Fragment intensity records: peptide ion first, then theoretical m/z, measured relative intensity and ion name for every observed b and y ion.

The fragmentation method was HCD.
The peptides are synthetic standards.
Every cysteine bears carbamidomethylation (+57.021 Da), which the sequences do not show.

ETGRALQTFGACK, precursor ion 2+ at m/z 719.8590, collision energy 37
ion 147.11: 36 "y1"
ion 231.10: 2 "b2"
ion 307.14: 100 "y2"
ion 378.18: 18 "y3"
ion 378.70: 3 "b7^2"
ion 429.23: 4 "b8^2"
ion 435.20: 36 "y4"
ion 444.22: 13 "b4"
ion 462.73: 1 "y8^2"
ion 515.26: 7 "b5"
ion 531.27: 2 "b10^2"
ion 582.27: 16 "y5"
ion 628.34: 16 "b6"
ion 655.34: 7 "y12^2"
ion 683.32: 12 "y6"
ion 756.40: 27 "b7"
ion 857.45: 26 "b8"
ion 924.46: 4 "y8"
ion 995.50: 5 "y9"
ion 1004.52: 14 "b9"
ion 1061.54: 32 "b10"
ion 1132.57: 29 "b11"
ion 1208.62: 2 "y11"
ion 1292.61: 7 "b12"

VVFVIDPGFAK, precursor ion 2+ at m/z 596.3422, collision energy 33
ion 147.11: 2 "y1"
ion 199.14: 31 "b2"
ion 218.15: 3 "y2"
ion 346.21: 17 "b3"
ion 365.22: 3 "y3"
ion 422.24: 2 "y4"
ion 445.28: 3 "b4"
ion 519.29: 100 "y5"
ion 634.32: 14 "y6"
ion 747.40: 32 "y7"
ion 846.47: 17 "y8"
ion 993.54: 34 "y9"
ion 1092.61: 1 "y10"

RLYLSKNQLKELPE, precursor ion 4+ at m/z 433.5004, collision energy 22
ion 148.06: 6 "y1"
ion 245.11: 20 "y2"
ion 270.19: 2 "b2"
ion 433.26: 49 "b3"
ion 458.60: 13 "b11^3"
ion 496.30: 100 "b12^3"
ion 502.29: 5 "b8^2"
ion 528.65: 6 "b13^3"
ion 546.34: 3 "b4"
ion 558.83: 12 "b9^2"
ion 615.33: 2 "y5"
ion 622.88: 6 "b10^2"
ion 633.37: 2 "b5"
ion 687.40: 6 "b11^2"